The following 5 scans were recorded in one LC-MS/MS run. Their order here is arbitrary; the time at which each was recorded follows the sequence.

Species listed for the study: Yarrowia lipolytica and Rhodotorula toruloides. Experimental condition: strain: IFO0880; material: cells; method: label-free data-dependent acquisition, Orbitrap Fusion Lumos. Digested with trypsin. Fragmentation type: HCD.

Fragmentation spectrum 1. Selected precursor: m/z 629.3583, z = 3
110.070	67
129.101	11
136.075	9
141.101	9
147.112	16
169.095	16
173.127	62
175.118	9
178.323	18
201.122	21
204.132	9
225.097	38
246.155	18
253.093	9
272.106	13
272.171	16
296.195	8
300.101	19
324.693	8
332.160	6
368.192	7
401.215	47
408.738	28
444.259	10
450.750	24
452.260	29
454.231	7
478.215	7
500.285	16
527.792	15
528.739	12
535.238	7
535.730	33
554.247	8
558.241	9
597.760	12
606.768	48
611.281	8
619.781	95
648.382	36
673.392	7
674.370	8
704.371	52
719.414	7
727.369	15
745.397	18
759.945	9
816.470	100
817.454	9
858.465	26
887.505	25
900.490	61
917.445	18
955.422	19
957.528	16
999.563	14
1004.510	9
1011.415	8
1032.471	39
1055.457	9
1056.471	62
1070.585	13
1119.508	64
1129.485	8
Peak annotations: 147.112 y1+ +K, 452.260 y4+ +PAH, 648.382 y6+ +PV, 324.693 y6++, 719.414 y7+ +A, 816.470 y8+ +P, 408.738 y8++, 887.505 y9+ +A, 444.259 y9++, 759.945 y16++, 169.095 b2+ +AP, 368.192 b4+ +AQ, 704.371 b8+, 900.490 b10+ +PV, 999.563 b11+ +V, 1070.585 b12+ +A, 129.101 y1-H2O+, 141.101 a2+, 296.195 PVV internal, 110.070 imm H
What it could be:
#1 APAQPAPAPVVAPAPVPAHK | 99%
Retention time: 44.9 min

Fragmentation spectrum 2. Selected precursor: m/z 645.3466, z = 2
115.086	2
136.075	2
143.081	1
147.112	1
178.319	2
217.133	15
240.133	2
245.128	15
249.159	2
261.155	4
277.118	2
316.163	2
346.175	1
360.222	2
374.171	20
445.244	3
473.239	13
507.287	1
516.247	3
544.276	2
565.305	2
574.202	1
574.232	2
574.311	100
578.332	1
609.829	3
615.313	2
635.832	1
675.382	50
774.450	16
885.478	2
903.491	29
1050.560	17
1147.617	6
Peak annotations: 147.112 y1+ +K, 261.155 y3+ +GG, 360.222 y4+ +V, 507.287 y5+ +F, 578.332 y6+ +A, 675.382 y7+ +P, 774.450 y8+ +V, 903.491 y9+ +E, 1050.560 y10+ +F, 1147.617 y11+ +P, 574.311 y11++, 609.829 y12++ +A, 143.081 b2+ +AA, 240.133 b3+ +P, 516.247 b5+ +FE, 615.313 b6+ +V, 885.478 y9-H2O+, 565.305 y11-H2O++, 115.086 a2+, 217.133 PF-CO internal, 245.128 PF internal, 277.118 FE internal, 316.163 APF internal, 374.171 PFE internal, 473.239 PFEV internal
What it could be:
#1 AAPFEVPAFVGGK | 99%
Retention time: 73.1 min

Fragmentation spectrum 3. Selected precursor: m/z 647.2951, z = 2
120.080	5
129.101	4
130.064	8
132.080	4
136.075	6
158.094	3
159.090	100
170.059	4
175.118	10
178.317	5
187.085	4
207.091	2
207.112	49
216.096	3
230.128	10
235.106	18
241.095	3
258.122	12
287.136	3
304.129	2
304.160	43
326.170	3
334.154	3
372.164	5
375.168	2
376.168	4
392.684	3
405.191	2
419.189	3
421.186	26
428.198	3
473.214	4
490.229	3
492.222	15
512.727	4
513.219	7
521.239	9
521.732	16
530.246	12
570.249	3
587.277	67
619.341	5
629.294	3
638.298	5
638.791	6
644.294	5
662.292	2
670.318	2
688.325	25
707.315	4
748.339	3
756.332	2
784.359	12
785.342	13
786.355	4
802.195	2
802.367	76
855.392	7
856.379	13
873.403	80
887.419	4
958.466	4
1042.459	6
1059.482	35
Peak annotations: 175.118 y1+ +R, 304.160 y2+ +E, 419.189 y3+ +D, 490.229 y4+ +A, 587.277 y5+ +P, 688.325 y6+ +T, 802.367 y7+ +N, 873.403 y8+ +A, 1059.482 y9+ +W, 530.246 y9++, 235.106 b2+ +SF, 421.186 b3+ +W, 492.222 b4+ +A, 707.315 b6+ +NT, 158.094 y1-NH3+, 287.136 y2-NH3+, 570.249 y5-NH3+, 670.318 y6-H2O+, 784.359 y7-H2O+, 785.342 y7-NH3+, 392.684 y7-H2O++, 855.392 y8-H2O+, 856.379 y8-NH3+, 428.198 y8-H2O++, 1042.459 y9-NH3+, 521.239 y9-H2O++, 521.732 y9-NH3++, 786.355 b7-H2O+, 207.112 a2+, 216.096 NT internal, 230.128 WA-CO internal, 258.122 WA internal, 334.154 FW internal, 372.164 WAN internal, 405.191 FWA internal, 473.214 WANT internal, 120.080 imm F, 159.090 imm W
What it could be:
#1 SFWANTPADER | 99%
Retention time: 46.4 min

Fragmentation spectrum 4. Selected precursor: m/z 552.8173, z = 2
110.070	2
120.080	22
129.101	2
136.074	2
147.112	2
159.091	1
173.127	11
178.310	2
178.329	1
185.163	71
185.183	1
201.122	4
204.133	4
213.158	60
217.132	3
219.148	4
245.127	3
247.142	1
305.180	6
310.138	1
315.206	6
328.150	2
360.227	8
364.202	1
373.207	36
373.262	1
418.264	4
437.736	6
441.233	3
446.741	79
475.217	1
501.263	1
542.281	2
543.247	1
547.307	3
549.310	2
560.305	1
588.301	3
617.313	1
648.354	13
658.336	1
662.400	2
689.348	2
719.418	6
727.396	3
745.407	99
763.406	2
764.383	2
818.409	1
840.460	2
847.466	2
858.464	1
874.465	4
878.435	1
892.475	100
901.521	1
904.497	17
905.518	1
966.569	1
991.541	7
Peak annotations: 147.112 y1+ +K, 204.133 y2+ +G, 305.180 y3+ +T, 418.264 y4+ +I, 547.307 y5+ +E, 648.354 y6+ +T, 745.407 y7+ +P, 373.207 y7++, 892.475 y8+ +F, 446.741 y8++, 991.541 y9+ +V, 213.158 b2+ +LV, 360.227 b3+ +F, 129.101 y1-H2O+, 727.396 y7-H2O+, 364.202 y7-H2O++, 874.465 y8-H2O+, 437.736 y8-H2O++, 185.163 a2+, 217.132 FP-CO internal, 219.148 VF-CO internal, 245.127 FP internal, 247.142 VF internal, 310.138 PTE-H2O internal, 328.150 PTE internal, 441.233 PTEI internal, 475.217 FPTE internal, 542.281 PTEIT internal, 120.080 imm F
What it could be:
#1 LVFPTEITGK | 99%
Retention time: 63.7 min

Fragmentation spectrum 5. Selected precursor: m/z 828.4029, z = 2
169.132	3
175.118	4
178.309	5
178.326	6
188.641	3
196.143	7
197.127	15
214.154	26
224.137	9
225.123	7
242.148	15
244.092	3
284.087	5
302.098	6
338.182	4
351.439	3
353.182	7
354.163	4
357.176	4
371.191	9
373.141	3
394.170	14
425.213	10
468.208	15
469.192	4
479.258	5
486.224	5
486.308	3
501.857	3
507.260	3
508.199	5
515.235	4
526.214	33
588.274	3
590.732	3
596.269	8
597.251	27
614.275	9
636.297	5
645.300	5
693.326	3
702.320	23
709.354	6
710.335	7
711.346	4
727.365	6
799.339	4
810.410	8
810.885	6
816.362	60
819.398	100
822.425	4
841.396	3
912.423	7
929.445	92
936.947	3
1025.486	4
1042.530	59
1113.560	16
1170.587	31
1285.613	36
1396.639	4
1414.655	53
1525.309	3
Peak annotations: 175.118 y1+ +R, 338.182 y2+ +Y, 425.213 y3+ +S, 588.274 y4+ +Y, 645.300 y5+ +G, 702.320 y6+ +G, 816.362 y7+ +N, 929.445 y8+ +L, 1042.530 y9+ +I, 1113.560 y10+ +A, 1170.587 y11+ +G, 1285.613 y12+ +N(+0.98), 1414.655 y13+ +E, 242.148 b2+ +QL, 371.191 b3+ +E, 614.275 b6+ +N(+0.98)GA, 727.365 b7+ +I, 799.339 y7-NH3+, 912.423 y8-NH3+, 1396.639 y13-H2O+, 224.137 b2-H2O+, 225.123 b2-NH3+, 353.182 b3-H2O+, 354.163 b3-NH3+, 468.208 b4-H2O+, 469.192 b4-NH3+, 526.214 b5-NH3+, 596.269 b6-H2O+, 597.251 b6-NH3+, 709.354 b7-H2O+, 710.335 b7-NH3+, 822.425 b8-H2O+, 214.154 a2+, 819.398 prec-H2O++, 244.092 N(+0.98)GA internal, 284.087 EN(+0.98)G-H2O internal, 302.098 EN(+0.98)G internal, 357.176 N(+0.98)GAI internal
What it could be:
#1 QLEN(+0.98)GAILNGGYSYR | 99%
Retention time: 55.2 min